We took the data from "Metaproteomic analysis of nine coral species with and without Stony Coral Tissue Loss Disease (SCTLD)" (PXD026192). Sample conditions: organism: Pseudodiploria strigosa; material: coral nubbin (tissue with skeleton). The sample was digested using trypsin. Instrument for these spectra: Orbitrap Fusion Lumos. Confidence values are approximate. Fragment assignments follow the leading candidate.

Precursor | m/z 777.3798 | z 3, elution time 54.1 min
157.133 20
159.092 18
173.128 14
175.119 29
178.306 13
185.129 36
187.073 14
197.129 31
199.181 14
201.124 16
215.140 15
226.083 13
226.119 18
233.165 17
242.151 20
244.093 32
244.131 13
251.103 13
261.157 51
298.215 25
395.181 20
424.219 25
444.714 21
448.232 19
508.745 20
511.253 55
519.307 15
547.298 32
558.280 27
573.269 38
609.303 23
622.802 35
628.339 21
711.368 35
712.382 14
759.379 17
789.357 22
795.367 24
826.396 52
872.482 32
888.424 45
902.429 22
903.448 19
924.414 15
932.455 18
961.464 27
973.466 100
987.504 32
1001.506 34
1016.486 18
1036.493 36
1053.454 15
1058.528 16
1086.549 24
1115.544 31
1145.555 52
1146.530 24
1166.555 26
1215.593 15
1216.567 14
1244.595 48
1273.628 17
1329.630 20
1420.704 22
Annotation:
  261.157 y(2)
  424.219 y(3)
  511.253 y(4)
  711.368 y(6)
  826.396 y(7)
  973.466 y(8)
  1086.549 y(9)
  1215.593 y(10)
  1329.630 y(11)
  197.129 b(2)
  547.298 b(5)
  759.379 b(7)
  888.424 b(8)
  444.714 b(8) 2+
  1001.506 b(9)
  1115.544 b(10)
  558.280 b(10) 2+
  1244.595 b(11)
  622.802 b(11) 2+
  244.131 y(2)-NH3
  519.307 a(5)
  173.128 internal-SI-CO
  201.124 internal-SI
  226.083 internal-NE-H2O
  244.093 internal-NE
  251.103 internal-SY
  448.232 internal-PVNH
First choice: VPVNHPDEINEIFDSISYNK [strong]
Modifications: none; Elemental formula: C104H156N26O35; Error: -2.2 ppm; Backbone bonds with an ion: 13 of 19; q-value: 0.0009; Order not fixed by the main ion series: V1-P2, V3-H5, P6-D7, S15-I16, N19-K20